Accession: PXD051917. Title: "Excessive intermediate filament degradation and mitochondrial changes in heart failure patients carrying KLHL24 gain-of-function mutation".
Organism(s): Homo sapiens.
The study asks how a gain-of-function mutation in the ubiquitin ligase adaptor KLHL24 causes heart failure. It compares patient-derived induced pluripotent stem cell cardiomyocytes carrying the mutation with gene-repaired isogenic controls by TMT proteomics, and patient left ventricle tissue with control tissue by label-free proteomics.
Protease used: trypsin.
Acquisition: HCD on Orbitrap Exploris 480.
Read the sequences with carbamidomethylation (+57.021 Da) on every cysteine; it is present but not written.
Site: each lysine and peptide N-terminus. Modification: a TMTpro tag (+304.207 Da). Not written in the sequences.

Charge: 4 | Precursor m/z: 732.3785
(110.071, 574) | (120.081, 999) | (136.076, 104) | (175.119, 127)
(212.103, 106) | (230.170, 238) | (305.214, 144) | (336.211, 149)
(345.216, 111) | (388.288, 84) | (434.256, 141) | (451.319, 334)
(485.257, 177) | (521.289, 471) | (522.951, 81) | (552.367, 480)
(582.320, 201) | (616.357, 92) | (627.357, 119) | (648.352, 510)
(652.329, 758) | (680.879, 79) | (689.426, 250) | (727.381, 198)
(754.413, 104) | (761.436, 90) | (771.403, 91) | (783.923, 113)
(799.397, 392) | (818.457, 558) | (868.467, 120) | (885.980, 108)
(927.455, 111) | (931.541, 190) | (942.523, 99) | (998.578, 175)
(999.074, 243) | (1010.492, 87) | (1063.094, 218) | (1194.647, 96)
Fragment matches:
175.119: y1+ +R
648.352: y9++
521.289: b2+ +TD
652.329: b3+ +M
799.397: b4+ +F
927.455: b5+ +Q
627.357: y6-CH4SO+
616.357: y9-CH4SO++
1010.492: b6-H2O+
771.403: a4+
120.081: F immonium
305.214: intact tag
Possible sequences:
* TDMFQTVDLFEGKDM(ox)AAVQR	highly likely
Monoisotopic mass: 2925.4862 Da
Precursor error: -0.4 ppm
Backbone bonds with an ion: 6 of 19
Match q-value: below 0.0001
From protein: Transgelin (TAGLN, Q01995)
Order not fixed by the main ion series: T1-D2, T6-E11, G12-Q19
Probable second peptide in the scan: EVDIGIPDATGRLEILQIHTK, charge 4, m/z 732.43; its peaks: y1+ 451.319, y2+ 552.367, y3+ 689.426, b4+ 761.436, b5+ 818.457, b6+ 931.541